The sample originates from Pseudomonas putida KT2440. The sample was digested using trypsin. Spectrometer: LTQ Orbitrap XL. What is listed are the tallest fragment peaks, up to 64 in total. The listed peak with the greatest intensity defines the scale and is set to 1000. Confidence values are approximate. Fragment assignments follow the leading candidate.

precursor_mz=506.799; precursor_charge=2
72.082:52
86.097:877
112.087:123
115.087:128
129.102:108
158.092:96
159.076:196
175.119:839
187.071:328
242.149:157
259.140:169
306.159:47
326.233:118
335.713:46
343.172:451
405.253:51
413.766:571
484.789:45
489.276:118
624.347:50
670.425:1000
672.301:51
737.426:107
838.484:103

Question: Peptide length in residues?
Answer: The peptide is 9 residues long.

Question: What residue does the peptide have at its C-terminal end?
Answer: Arginine, symbol R.

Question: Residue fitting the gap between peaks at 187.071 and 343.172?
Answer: Taking the difference yields 156.101, in agreement with arginine (R), residue mass 156.101.

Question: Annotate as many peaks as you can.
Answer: L/I immonium at 86.10 | R-NH3 immonium at 112.09 | y1-NH3 at 158.09 | a2 at 159.08 | y1 at 175.12 | b2 at 187.07 | y2-NH3 at 259.14 | y6^2+ at 335.71 | b3 at 343.17 | y7-NH3^2+ at 405.25 | y7^2+ at 413.77 | b6 at 624.35 | y6 at 670.43 | b7 at 737.43 | b8 at 838.48

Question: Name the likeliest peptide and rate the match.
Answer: GERPALLTR, 0.99